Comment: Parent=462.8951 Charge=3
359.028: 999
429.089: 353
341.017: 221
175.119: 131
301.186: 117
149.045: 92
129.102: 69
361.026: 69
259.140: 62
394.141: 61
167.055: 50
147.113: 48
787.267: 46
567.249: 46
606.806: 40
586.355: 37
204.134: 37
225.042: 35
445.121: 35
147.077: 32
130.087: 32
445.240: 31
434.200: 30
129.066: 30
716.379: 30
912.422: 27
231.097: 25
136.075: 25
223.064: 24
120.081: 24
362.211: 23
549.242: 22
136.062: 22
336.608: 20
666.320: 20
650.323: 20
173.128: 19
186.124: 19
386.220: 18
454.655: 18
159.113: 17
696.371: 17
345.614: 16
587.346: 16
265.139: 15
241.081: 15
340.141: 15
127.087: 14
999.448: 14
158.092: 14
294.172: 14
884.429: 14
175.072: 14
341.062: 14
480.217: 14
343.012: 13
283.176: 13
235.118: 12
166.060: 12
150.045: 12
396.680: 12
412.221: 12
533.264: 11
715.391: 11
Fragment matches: y1-18 at 129.102, y1-17 at 130.087, a2 at 147.077, y1 at 147.113, b2 at 175.072, y2-18 at 186.124, y2 at 204.134, b5^2 at 265.139, y3-18 at 283.176, y3 at 301.186, y4-18 at 412.221, y11^2 at 606.806, y12^2 at 650.323
Call: SSTRPPAEMEPGK
Confidence in the match: high, 90%
Modifications: none | Precursor mass error: +1.8 ppm | Share of listed intensity explained: 14% | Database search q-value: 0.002

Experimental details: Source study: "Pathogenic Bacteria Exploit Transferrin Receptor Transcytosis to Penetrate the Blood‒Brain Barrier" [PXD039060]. The biological source of the sample is Homo sapiens. The sample: strain: HBMEC (human brain microvascular endothelial cells). The digestion used trypsin. Acquisition details: instrument Q Exactive HF, fragmentation HCD.